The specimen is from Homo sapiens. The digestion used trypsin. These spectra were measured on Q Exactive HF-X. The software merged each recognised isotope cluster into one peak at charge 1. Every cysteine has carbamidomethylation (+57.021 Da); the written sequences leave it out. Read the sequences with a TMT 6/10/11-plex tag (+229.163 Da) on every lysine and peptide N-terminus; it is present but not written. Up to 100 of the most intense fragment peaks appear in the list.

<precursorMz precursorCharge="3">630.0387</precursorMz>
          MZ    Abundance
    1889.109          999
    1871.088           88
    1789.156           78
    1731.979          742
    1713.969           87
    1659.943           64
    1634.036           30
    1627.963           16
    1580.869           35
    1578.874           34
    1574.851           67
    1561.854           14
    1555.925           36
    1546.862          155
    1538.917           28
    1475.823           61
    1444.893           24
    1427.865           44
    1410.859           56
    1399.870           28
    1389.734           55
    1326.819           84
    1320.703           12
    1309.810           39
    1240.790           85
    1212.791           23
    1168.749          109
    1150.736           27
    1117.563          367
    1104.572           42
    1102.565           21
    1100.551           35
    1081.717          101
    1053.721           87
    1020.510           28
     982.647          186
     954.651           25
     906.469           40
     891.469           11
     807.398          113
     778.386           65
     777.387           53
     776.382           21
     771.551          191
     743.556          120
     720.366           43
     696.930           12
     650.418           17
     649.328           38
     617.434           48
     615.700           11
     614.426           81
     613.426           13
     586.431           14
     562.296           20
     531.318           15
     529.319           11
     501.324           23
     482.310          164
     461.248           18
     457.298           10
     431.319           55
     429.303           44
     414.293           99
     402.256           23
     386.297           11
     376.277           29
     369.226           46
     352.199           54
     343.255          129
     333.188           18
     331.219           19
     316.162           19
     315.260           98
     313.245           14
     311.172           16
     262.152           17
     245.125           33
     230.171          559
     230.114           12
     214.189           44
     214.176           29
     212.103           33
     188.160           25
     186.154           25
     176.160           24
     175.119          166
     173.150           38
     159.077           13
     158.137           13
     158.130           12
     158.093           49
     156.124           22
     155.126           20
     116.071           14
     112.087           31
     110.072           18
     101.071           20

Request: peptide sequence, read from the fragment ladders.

The 3+ precursor at m/z 630.0387 corresponds to a neutral mass of 1887.094 Da.

y series read C-terminus first; origin at water plus a proton (19.018):
y1 175.119: +156.101 = R
y2 262.152: +87.033 = S
y3 333.188: +71.036 = A
y4 461.248: +128.060 = Q
y5 562.296: +101.048 = T
y6 649.328: +87.032 = S
y7 720.366: +71.038 = A
y8 807.398: +87.032 = S
y9 906.469: +99.071 = V
y10 1020.510: +114.041 = N
y11 1117.563: +97.053 = P
Last y ion to MH+: 770.54 = a gap (residues unknown)

b series (read from the N-terminus; start 1.007, a proton):
b1 343.255: +342.248 = L/I with the terminal +229.16
b2 414.293: +71.038 = A
b3 771.551: +357.258 = K(+229.16)
b5 982.647: +211.096 = a gap that fits N + P (order open)
b6 1081.717: +99.070 = V
b7 1168.749: +87.032 = S
b9 1326.819: +158.070 = a gap that fits A + S, or G + T (order open)
b10 1427.865: +101.046 = T
b11 1555.925: +128.060 = Q
From the final b ion to the full peptide (MH+, water subtracted): 314.17 = a gap (residues unknown)

Peptide: IAKPNVSASTQASR | calculated mass: 1887.094 Da. The ladders do not distinguish L from I.

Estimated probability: 0.99
Labelled peaks:
- 101.071: Q immonium
- 112.087: R-NH3 immonium
- 158.093: y1-NH3
- 175.119: y1
- 230.171: tag ion
- 245.125: y2-NH3
- 262.152: y2
- 311.172: int PNV
- 315.260: a1
- 316.162: y3-NH3
- 333.188: y3
- 343.255: b1
- 386.297: a2
- 414.293: b2
- 461.248: y4
- 562.296: y5
- 649.328: y6
- 720.366: y7
- 743.556: a3
- 771.551: b3
- 807.398: y8
- 906.469: y9
- 954.651: a5
- 982.647: b5
- 1020.510: y10
- 1053.721: a6
- 1081.717: b6
- 1117.563: y11
- 1150.736: b7-H2O
- 1168.749: b7
- 1326.819: b9
- 1399.870: a10
- 1427.865: b10
- 1555.925: b11